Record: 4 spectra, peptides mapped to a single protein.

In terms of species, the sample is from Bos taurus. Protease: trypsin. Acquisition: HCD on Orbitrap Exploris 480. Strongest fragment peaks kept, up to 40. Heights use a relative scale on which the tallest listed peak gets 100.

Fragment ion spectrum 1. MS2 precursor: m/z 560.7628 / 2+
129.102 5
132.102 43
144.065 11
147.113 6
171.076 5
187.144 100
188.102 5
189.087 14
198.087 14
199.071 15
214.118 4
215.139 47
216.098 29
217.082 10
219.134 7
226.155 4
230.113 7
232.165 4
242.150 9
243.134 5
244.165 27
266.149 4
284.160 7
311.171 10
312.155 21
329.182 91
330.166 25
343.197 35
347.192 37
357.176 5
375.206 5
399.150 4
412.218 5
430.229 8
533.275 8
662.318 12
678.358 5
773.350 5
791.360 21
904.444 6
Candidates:
1) DTIEEGTMPK, probability 99%
Peak labels:
129.102,y1-H2O
147.113,y1
189.087,a2
199.071,b2-H2O
217.082,b2
226.155,y2-H2O
244.165,y2
312.155,b3-H2O
330.166,b3
375.206,y3
533.275,y5
662.318,y6
773.350,y7-H2O
791.360,y7
904.444,y8

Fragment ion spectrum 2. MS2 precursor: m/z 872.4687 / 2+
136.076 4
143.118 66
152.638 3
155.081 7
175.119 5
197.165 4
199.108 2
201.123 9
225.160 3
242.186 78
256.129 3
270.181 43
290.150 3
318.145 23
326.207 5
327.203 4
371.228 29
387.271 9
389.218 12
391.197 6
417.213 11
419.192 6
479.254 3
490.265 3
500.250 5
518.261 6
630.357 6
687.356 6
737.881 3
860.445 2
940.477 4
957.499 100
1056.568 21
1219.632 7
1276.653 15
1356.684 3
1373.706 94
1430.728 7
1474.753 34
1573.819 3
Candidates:
1) [Carbamidomethyl]-LVTPGYVPTEQDVLR, probability 85%
2) something unlisted, probability 15%
Peak labels:
136.076,imm. Y
143.118,a1
155.081,internal PG
175.119,y1
199.108,internal TP
201.123,internal VT
242.186,a2
256.129,internal TPG
270.181,b2
318.145,internal PGY
371.228,b3
387.271,y3
417.213,internal PGYV
419.192,internal TPGY
479.254,y8^2
630.357,y5
687.356,y12^2
737.881,y13^2
860.445,y7
940.477,y8-NH3
957.499,y8
1056.568,y9
1219.632,y10
1276.653,y11
1356.684,y12-NH3
1373.706,y12
1474.753,y13
1573.819,y14

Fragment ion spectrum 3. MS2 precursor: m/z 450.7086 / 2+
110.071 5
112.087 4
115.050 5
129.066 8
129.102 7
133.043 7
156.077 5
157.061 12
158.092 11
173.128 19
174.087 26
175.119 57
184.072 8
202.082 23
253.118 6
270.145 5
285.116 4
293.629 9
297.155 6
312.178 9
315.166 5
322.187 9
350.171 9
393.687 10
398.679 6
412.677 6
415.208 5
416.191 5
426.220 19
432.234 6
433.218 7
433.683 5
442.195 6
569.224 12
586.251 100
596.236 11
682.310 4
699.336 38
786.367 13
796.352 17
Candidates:
1) NSIC[Carbamidomethyl]NHR, probability 99%
Peak labels:
110.071,imm. H
112.087,imm. R-NH3
133.043,imm. C(cam)
158.092,y1-NH3
174.087,a2
175.119,y1
184.072,b2-H2O
202.082,b2
285.116,y4-NH3^2
293.629,y4^2
297.155,b3-H2O
312.178,y2
315.166,b3
350.171,y5^2
393.687,y6^2
426.220,y3
442.195,p-NH3^2
569.224,y4-NH3
586.251,y4
682.310,y5-NH3
699.336,y5
786.367,y6

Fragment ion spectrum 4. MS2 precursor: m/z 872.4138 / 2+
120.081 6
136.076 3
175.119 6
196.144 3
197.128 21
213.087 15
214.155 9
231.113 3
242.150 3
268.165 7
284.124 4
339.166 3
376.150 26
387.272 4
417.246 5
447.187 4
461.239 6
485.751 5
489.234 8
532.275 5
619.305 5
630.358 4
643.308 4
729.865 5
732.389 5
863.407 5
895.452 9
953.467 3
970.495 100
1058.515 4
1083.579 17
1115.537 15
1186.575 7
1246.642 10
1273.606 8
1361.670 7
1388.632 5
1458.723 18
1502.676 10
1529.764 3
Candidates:
1) QLNDSAGYYLSDLER, probability 99%
Peak labels:
136.076,imm. Y
175.119,y1
214.155,a2
242.150,b2
339.166,b3-NH3
417.246,y3
532.275,y4
619.305,y5
732.389,y6
863.407,p-H2O^2
895.452,y7
1058.515,y8
1115.537,y9
1186.575,y10
1273.606,y11
1388.632,y12
1502.676,y13

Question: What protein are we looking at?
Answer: Guanine nucleotide-binding protein G(t) subunit alpha-1 (GNAT1, P04695).

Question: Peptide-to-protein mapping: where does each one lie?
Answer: DTIEEGTMPK (108-117), QLNDSAGYYLSDLER (143-157), LVTPGYVPTEQDVLR (158-172), NSICNHR (247-253).

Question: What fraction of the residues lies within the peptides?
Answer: Covered residues: 47/350 (13%).